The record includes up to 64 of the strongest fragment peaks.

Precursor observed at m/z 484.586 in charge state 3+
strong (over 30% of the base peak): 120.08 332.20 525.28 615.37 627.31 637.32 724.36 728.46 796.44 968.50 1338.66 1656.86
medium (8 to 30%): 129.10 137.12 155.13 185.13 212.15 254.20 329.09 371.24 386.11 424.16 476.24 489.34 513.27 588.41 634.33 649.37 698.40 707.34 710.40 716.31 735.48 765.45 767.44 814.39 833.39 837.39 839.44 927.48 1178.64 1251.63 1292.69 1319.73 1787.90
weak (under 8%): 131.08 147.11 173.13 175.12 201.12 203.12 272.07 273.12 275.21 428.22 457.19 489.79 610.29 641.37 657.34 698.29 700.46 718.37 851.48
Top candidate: LSNR[+10.0083]PAFMPSEGK[+8.0142] (more likely than not, 75%) / ISNR[+10.0083]PAFMPSEGK[+8.0142] (less likely, 25%)
I/L variants: identical fragment masses.
Measured neutral mass: 1450.736 Da
Peaks accounted for (first sequence):
120.08  F immonium
137.12  y1-H2O
155.13  y1
173.13  a2
201.12  b2
212.15  y2
428.22  y4
525.28  y5
649.37  b6
796.44  b7
927.48  b8
1251.63  y11
1338.66  y12

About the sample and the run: Species: Homo sapiens. The sample: strain: Jurkat T cells with heavy-labelled Raji B cells; material: PD-1-OST affinity-purified complexes from cell lysate; extract: Strep-Tactin affinity purification. Digestion enzyme: trypsin. Instrument used: Orbitrap Fusion Lumos. Processing: isotope clusters collapsed and converted to charge 1; other peaks left as measured.